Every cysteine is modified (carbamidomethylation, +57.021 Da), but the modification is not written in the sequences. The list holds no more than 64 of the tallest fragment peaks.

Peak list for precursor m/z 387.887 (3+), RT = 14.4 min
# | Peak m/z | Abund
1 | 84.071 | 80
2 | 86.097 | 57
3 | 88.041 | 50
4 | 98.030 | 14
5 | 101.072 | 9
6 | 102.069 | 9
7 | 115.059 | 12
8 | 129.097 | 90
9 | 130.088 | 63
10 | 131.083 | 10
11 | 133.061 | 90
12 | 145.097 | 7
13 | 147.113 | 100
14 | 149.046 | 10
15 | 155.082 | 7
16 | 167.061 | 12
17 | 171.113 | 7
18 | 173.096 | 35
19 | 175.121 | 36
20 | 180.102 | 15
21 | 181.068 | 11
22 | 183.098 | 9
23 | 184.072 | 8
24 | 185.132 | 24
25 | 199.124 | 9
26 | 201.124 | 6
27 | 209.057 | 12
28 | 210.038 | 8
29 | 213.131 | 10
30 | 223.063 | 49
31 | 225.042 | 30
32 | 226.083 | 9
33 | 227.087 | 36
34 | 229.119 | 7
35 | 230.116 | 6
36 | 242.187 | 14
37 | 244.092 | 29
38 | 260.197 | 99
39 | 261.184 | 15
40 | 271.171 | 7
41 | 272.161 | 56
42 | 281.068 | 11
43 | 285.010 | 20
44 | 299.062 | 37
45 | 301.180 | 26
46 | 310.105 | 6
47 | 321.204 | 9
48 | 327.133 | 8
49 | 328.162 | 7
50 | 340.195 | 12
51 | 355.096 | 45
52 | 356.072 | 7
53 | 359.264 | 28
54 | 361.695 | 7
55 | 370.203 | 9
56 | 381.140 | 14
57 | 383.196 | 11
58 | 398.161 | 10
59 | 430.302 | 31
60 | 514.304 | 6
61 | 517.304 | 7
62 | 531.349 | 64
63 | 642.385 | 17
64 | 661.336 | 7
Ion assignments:
147.113,y1
260.197,y2
359.264,y3
430.302,y4
531.349,y5
130.088,y1-NH3
242.187,y2-H2O
642.385,y6-NH3
321.204,y6-H2O(2+)
131.083,a2
272.161,int. TAV
86.097,imm. L/I
88.041,imm. D
101.072,imm. Q
Best candidate: SATKDQTAVIK
P(correct): 99%
Modified residues: none; Calculated monoisotopic mass: 1160.6401 Da; Intensity explained: 39%; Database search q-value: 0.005; Species: Streptococcus pneumoniae; Stretches of unproven order: S1-Q6

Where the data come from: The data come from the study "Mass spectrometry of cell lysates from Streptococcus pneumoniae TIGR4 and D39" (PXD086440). Species listed for the study: Streptococcus pneumoniae TIGR4 and Streptococcus pneumoniae D39. Sample details: strain: TIGR4; genotype: wild type; material: cell lysate; extract: size-exclusion fractions 4-5, >10 kDa, SDS-PAGE band. Protein digestion was performed with trypsin. The peptides were measured on Q Exactive HF.